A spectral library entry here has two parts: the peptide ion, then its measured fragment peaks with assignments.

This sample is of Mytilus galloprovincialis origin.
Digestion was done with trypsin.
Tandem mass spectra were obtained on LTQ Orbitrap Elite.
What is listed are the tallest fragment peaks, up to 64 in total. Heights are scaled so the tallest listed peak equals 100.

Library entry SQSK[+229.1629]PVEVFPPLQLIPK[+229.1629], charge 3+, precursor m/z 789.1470
(101.070 3) "imm Q";
(110.071 6);
(120.081 8) "imm F";
(159.092 7);
(167.118 3);
(169.133 10);
(175.119 4);
(183.149 11);
(186.153 3);
(195.113 3);
(197.129 7);
(211.145 5);
(230.170 56) "intact tag";
(242.150 8);
(245.129 3);
(248.181 5);
(253.242 31);
(253.254 33);
(255.248 35);
(255.261 33);
(259.261 25);
(259.274 25);
(261.268 29);
(287.150 3);
(308.196 8) "int. PPL";
(313.244 3);
(325.225 3);
(326.171 10) "int. PVE";
(330.270 6);
(339.203 16) "int. PLQ";
(344.212 3);
(355.234 5) "int. LQL";
(376.276 20) "y1";
(386.260 3);
(408.261 5);
(436.254 13) "int. PPLQ";
(439.230 3);
(452.288 5) "int. PLQL";
(473.328 100) "y2";
(521.345 4);
(549.337 11) "int. PPLQL";
(586.413 12) "y3";
(632.393 10) "a4";
(634.428 3);
(641.420 3) "int. SK[+229.1629]PV";
(643.362 4) "b4-17";
(660.389 22) "b4";
(662.422 3) "int. PPLQLI";
(699.496 5) "y4";
(770.461 5);
(807.451 3);
(827.555 3) "y5";
(856.508 5) "b6";
(940.629 3) "y6";
(957.554 5) "a7";
(985.550 24) "b7";
(1056.617 3) "a8";
(1084.615 7) "b8";
(1203.688 4) "a9";
(1231.682 6) "b9";
(1237.276 3);
(1791.817 4);
(1888.003 3);
(1957.718 3)
Probability: 0.99